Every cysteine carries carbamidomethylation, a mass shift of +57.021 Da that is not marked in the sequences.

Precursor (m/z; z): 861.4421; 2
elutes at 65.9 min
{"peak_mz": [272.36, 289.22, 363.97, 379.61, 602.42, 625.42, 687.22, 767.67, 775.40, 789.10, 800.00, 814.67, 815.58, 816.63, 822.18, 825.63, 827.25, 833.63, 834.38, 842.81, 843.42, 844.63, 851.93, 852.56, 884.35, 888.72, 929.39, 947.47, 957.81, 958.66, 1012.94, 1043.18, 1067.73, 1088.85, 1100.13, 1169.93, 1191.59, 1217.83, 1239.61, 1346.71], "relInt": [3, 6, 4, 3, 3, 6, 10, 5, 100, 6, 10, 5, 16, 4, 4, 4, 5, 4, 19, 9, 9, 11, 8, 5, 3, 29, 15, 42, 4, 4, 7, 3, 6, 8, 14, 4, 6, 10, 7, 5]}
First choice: FDLEESLLPFLENR
Match confidence: 99%
Could also be: none found
Monoisotopic mass: 1720.8672 Da
Cleavages seen: 6 of 13
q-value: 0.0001
Measured neutral mass: 1720.870 Da
Matched peaks:
ion	m/z
y2	289.22
y6	775.40
b7	834.38
prec-18^2+	852.56
b8-18	929.39
b8	947.47
b10	1191.59
y10	1217.83
y11	1346.71

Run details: The sample was taken from Verticillium longisporum. Experimental condition: strain: Vl43; material: culture supernatant (exoproteome); medium: simulated xylem medium; time: 4 days in test medium after 4 days pre-culture. Proteolytic enzyme: trypsin. Mass spectrometer: LTQ Orbitrap Velos. Fragmentation method: CID. Low-resolution MS/MS; allow 0.5 m/z on fragment masses.